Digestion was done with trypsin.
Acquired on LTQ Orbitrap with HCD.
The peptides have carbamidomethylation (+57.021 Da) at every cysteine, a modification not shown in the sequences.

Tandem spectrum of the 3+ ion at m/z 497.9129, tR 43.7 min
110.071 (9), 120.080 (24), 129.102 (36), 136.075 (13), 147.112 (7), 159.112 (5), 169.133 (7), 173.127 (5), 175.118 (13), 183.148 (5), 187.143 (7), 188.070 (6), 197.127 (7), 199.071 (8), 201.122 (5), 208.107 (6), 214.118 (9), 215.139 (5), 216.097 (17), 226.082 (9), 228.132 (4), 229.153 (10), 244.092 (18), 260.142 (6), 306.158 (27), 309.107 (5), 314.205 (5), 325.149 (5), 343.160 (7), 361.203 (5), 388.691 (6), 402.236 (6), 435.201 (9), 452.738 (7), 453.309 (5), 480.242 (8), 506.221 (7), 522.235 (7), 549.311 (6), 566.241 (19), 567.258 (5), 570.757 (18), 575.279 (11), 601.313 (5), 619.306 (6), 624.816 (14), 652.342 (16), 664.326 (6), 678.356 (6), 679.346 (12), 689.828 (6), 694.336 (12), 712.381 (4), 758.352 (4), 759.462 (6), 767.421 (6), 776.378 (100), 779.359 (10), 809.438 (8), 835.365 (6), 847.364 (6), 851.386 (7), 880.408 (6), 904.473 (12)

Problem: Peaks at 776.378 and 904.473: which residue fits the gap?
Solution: The two peaks differ by 128.095; this matches lysine (K), residue mass 128.095.

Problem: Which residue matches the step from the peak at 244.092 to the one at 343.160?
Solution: The separation is 99.068, consistent with valine (V) at residue mass 99.068.

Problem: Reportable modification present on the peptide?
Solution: No, nothing to report.

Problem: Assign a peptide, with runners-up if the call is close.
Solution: NEVNMKPIMEMR, 0.90

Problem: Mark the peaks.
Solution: y1 (175.118), int(VN) (214.118), a2 (216.097), b2-H2O (226.082), b2 (244.092), int(MK) (260.142), y2 (306.158), b3-H2O (325.149), b3 (343.160), y6++ (388.691), y3 (435.201), y7++ (452.738), y4 (566.241), y9++ (575.279), y10++ (624.816), y6 (776.378), y7 (904.473)

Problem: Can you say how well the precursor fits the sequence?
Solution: The mass error is +8.4 ppm, as the calculated m/z is 497.9087.